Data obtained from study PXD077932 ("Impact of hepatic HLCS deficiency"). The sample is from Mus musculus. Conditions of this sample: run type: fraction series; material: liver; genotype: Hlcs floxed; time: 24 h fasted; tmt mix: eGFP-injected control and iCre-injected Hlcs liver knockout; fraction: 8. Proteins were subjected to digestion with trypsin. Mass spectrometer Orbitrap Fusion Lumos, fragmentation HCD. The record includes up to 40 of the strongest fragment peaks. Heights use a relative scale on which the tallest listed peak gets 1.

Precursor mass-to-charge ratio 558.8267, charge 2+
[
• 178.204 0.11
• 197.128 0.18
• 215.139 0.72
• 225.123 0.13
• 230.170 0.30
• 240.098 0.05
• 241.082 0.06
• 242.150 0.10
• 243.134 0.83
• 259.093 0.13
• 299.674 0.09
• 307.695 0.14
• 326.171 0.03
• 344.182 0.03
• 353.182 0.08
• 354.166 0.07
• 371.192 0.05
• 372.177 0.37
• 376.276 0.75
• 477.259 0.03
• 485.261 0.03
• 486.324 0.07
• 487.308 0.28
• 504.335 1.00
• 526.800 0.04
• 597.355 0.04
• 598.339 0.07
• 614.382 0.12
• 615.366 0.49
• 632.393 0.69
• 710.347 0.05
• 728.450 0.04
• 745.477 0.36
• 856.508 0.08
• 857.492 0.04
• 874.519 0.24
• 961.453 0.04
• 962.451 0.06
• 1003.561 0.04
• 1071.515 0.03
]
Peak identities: 504.34 y2 | 243.13 b2 | 376.28 y1 | 215.14 a2 | 632.39 y3 | 615.37 y3-17 | 372.18 b3 | 745.48 y4 | 230.17 tag ion | 487.31 y2-17 | 874.52 y5 | 225.12 b2-18 | 259.09 int(EE) | 614.38 y3-18 | 242.15 int(LQ) | 353.18 int(ELQ-18) | 856.51 y5-18 | 354.17 b3-18 | 486.32 y2-18 | 241.08 int(EE-18) | 371.19 int(ELQ) | 1003.56 y6 | 728.45 y4-17 | 857.49 y5-17 | 344.18 a3 | 485.26 b4
First choice: LEELQQK(tmt)
Posterior probability: 50%
Close rivals: LEEIQQK(tmt), 50%
The I/L forms fit the peaks equally well.
Precursor neutral mass: 1115.639 Da